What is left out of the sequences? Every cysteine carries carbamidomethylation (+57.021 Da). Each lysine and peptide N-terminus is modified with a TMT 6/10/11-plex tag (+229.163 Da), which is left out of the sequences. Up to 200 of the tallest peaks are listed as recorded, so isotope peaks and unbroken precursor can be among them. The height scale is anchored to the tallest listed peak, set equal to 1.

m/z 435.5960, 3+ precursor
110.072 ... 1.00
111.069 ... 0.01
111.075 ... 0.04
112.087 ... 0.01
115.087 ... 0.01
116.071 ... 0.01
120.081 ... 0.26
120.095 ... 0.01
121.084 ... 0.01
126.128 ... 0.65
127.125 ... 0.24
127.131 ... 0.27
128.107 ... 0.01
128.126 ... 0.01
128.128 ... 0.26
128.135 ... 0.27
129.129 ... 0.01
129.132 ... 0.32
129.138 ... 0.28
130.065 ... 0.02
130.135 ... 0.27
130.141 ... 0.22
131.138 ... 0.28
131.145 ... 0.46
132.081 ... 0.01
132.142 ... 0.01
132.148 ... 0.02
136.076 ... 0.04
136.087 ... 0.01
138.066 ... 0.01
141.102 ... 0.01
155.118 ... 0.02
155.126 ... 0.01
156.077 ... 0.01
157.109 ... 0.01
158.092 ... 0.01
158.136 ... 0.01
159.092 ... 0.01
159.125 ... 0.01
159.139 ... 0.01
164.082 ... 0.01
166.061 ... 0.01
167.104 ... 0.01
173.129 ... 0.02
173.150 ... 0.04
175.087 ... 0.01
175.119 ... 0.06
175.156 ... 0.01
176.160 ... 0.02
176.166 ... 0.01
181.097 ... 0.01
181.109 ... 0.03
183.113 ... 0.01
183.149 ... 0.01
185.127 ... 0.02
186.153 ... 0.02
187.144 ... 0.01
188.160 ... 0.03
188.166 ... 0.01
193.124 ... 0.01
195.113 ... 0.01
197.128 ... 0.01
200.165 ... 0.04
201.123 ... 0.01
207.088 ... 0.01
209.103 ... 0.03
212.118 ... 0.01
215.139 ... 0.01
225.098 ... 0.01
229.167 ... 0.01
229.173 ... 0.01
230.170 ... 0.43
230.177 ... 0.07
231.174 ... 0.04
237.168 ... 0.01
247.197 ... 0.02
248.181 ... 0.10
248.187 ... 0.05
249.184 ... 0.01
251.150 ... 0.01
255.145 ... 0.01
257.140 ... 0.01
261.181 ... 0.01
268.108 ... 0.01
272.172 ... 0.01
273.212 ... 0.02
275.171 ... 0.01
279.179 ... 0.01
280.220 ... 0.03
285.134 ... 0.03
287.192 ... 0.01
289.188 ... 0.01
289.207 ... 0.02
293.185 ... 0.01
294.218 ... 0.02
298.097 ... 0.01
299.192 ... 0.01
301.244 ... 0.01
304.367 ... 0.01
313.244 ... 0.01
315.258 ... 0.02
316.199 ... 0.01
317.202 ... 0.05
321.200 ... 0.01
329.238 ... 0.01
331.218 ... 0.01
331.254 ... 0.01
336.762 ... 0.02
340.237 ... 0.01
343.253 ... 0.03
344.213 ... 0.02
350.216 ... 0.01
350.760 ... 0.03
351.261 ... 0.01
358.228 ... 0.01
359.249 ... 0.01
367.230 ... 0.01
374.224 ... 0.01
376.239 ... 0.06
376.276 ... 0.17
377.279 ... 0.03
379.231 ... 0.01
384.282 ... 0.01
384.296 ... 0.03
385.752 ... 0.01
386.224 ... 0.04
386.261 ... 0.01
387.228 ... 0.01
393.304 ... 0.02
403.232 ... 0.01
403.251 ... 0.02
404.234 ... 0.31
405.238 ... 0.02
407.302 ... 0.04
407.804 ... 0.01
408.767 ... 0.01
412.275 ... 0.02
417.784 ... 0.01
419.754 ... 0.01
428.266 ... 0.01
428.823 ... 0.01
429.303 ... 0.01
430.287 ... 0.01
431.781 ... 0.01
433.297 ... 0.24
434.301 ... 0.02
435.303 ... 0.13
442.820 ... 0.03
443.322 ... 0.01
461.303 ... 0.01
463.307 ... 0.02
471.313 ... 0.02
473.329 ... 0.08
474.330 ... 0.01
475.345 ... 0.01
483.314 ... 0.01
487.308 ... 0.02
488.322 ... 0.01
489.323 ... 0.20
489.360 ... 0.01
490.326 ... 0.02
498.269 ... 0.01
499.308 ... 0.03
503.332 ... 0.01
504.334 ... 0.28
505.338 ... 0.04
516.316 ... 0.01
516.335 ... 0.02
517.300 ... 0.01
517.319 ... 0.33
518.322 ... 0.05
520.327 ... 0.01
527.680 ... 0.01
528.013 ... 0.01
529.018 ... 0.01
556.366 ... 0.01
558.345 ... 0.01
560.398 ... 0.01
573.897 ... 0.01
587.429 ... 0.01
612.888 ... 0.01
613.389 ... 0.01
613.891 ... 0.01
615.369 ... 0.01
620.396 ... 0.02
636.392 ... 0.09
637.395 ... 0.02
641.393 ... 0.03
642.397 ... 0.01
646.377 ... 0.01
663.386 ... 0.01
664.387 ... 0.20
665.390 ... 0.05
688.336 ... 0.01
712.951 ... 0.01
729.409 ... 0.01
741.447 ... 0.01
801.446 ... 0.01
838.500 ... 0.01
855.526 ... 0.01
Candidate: SSIFHAGK
Match probability: 99%
Bonds covered: 7 of 7
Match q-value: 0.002
Protein: Vasculin (GPBP1, Q86WP2)
Residues: 99-106
Organism: Homo sapiens
Measured neutral mass: 1303.766 Da
Peak annotations:
* 376.276 = y1
* 433.297 = y2
* 504.334 = y3
* 641.393 = y4
* 321.200 = y4^2
* 317.202 = b1
* 404.234 = b2
* 517.319 = b3
* 664.387 = b4
* 801.446 = b5
* 359.249 = y1-NH3
* 487.308 = y3-NH3
* 386.224 = b2-H2O
* 499.308 = b3-H2O
* 646.377 = b4-H2O
* 289.207 = a1
* 376.239 = a2
* 489.323 = a3
* 636.392 = a4
* 173.129 = int(SI-CO)
* 181.109 = int(HA-CO)
* 183.113 = int(SI-H2O)
* 201.123 = int(SI)
* 209.103 = int(HA)
* 257.140 = int(FH-CO)
* 285.134 = int(FH)
* 110.072 = H immonium
* 120.081 = F immonium
* 230.170 = cleaved tag
* 126.128 = reporter
* 127.125 = reporter
* 127.131 = reporter
* 128.126 = reporter
* 128.128 = reporter
* 128.135 = reporter
* 129.129 = reporter
* 129.132 = reporter
* 129.138 = reporter
* 130.135 = reporter
* 130.141 = reporter
* 131.138 = reporter
* 131.145 = reporter
* 111.075 = H immonium 13C
* 121.084 = F immonium 13C
* 132.142 = reporter 13C
* 132.148 = reporter 13C
* 231.174 = cleaved tag 13C
* 377.279 = y1 13C
* 387.228 = b2-H2O 13C
* 405.238 = b2 13C
* 434.301 = y2 13C
* 490.326 = a3 13C
* 505.338 = y3 13C
* 518.322 = b3 13C
* 637.395 = a4 13C
* 642.397 = y4 13C
* 665.390 = b4 13C

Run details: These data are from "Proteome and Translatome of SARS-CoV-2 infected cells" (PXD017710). The biological source of the sample is Homo sapiens. Recorded for this sample: run type: fraction series; material: cells; fraction: 8. Enzymatic digestion was performed using trypsin. Instrument and fragmentation method: Q Exactive HF, HCD.